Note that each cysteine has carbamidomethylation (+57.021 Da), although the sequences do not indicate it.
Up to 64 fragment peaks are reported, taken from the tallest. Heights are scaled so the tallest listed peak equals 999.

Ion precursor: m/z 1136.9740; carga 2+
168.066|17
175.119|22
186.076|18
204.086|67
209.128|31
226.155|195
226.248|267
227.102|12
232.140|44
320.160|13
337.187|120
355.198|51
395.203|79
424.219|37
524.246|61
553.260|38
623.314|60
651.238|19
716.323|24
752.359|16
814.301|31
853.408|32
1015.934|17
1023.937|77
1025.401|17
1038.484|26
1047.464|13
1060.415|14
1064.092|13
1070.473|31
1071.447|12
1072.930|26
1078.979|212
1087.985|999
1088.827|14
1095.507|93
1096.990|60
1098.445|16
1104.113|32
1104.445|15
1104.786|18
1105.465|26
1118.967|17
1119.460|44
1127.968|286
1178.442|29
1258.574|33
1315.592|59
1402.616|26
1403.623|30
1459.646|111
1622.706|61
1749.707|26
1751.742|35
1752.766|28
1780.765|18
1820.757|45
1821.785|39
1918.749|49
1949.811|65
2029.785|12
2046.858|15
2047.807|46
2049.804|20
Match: KPES[+79.9663]EYGSGYGGQTEVEYGR (secure, 99%)
Elemental formula: C94H138N25O39P
Precursor mass error: +0.6 ppm
Bonds covered: 18 of 19
Neutral mass: 2271.933 Da
Order not shown by the fragments: G12-Q13
Assigned peaks:
m/z 1087.985: precursor-H3PO4++
m/z 1127.968: precursor-H2O++
m/z 226.155: b2+
m/z 337.187: b3-H2O+
m/z 1459.646: y14+
m/z 1095.507: y10+
m/z 395.203: y3+
m/z 1023.937: y19-H3PO4++
m/z 1949.811: y18-H3PO4+
m/z 1622.706: y15+
m/z 524.246: y4+
m/z 623.314: y5+
m/z 1315.592: y12+
m/z 355.198: b3+
m/z 1918.749: y17+
m/z 2047.807: y18+
m/z 1820.757: y17-H3PO4+
m/z 232.140: y2+
m/z 553.260: b5-H3PO4+
m/z 424.219: b4-H3PO4+
m/z 1751.742: y16+
m/z 1258.574: y11+
m/z 853.408: y7+
m/z 814.301: b6+
m/z 209.128: b2-NH3+
m/z 1403.623: y13+ 13C
m/z 1178.442: b10+
m/z 1402.616: y13+
m/z 1038.484: y9+
m/z 1072.930: y19++
m/z 1749.707: b16+
m/z 716.323: b6-H3PO4+
m/z 175.119: y1+
m/z 651.238: b5+
m/z 1780.765: b17-H3PO4+
m/z 752.359: y6+
m/z 2046.858: y19-H3PO4+
m/z 2029.785: y18-H2O+
m/z 227.102: internal PE

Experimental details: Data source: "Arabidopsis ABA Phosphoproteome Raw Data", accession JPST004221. Biological source: Arabidopsis thaliana. Sample details: strain: Col-0; genotype: wild type; material: root; treatment: abscisic acid (ABA); dose: 50 µM; time: 0 min; extract: phosphopeptide enrichment (HAMMOC). Proteins were cut into peptides with trypsin. The fragmentation method was HCD, and the measurements were made on Q Exactive.